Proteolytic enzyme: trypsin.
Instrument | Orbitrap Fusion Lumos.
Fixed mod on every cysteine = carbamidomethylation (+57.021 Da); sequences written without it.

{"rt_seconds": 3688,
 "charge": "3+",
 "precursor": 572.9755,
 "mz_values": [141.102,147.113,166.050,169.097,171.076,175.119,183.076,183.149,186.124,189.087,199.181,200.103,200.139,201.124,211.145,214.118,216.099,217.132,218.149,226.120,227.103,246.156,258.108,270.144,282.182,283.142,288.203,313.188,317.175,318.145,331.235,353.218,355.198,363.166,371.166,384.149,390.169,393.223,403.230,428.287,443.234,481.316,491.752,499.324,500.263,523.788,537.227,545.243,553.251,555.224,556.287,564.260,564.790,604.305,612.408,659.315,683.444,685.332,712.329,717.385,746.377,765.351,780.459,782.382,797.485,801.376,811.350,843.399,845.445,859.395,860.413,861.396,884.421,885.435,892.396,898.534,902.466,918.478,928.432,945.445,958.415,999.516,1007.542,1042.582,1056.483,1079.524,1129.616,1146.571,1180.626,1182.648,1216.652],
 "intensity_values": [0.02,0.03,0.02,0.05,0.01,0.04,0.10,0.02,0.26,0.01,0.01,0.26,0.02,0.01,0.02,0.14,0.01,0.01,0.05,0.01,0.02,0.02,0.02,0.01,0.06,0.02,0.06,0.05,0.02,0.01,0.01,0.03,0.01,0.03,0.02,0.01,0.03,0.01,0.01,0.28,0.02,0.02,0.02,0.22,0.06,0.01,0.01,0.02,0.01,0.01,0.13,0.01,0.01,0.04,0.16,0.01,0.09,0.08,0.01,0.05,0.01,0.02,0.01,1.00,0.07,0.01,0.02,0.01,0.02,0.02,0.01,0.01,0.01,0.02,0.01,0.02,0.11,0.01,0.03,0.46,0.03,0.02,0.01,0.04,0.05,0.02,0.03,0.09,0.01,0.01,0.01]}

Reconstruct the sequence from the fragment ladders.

Precursor m/z 572.9755 at 3+ works out to 1715.905 Da neutral mass.

y ladder (C-terminus first), start = water + proton (19.018):
y1 147.113: +128.095 = K
y2 218.149: +71.036 = A
y3 331.235: +113.086 = L/I
y4 428.287: +97.052 = P
y5 499.324: +71.037 = A
y6 612.408: +113.084 = L/I
y7 683.444: +71.036 = A
y8 797.485: +114.041 = N
y9 898.534: +101.049 = T
y11 1042.582: +144.048 = a gap, perhaps G + S
y12 1129.616: +87.034 = S
y13 1216.652: +87.036 = S
What remains between the final y ion and the whole peptide (MH+)? 500.26 = residues left unassigned

Start at 1.007 (a proton) and follow the b series from the N-terminus:
b2 214.118: +213.111 = a gap, perhaps G + R, or N + V
b3 313.188: +99.070 = V

The complement of y 1216.652 lies 188.08 from b 313.188: a gap, perhaps G + M, or S + T

Result: [gap 213.111]V[gap 188.08]SS[gap 144.048]TNALAPLAK, incomplete where a mass is shown. Each L may be isoleucine.

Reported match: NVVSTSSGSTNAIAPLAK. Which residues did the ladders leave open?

NV accounts for the 213.111 gap (calc. 213.111).
ST accounts for the 188.08 gap (calc. 188.080).
GS accounts for the 144.048 gap (calc. 144.053).
Peptide mass: 1715.905 Da (calculated).

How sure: very high
Ion assignments: y1 = 147.113, a2 = 186.124, y2-H2O = 200.139, y2-NH3 = 201.124, b2 = 214.118, y2 = 218.149, IAP internal = 282.182, b3 = 313.188, y3 = 331.235, AIAP internal = 353.218, y4 = 428.287, y5 = 499.324, y6 = 612.408, y7 = 683.444, y8-NH3 = 780.459, y8 = 797.485, b9-H2O = 801.376, y9 = 898.534, y11 = 1042.582, y12 = 1129.616, y13 = 1216.652
Probably co-isolated: AQYPEYFAR, charge 2, m/z 572.77; its peaks: y1 = 175.119, b2 = 200.103, y2 = 246.156, b3 = 363.166, y3 = 393.223, y4 = 556.287, y5 = 685.332, y6 = 782.382, y7 = 945.445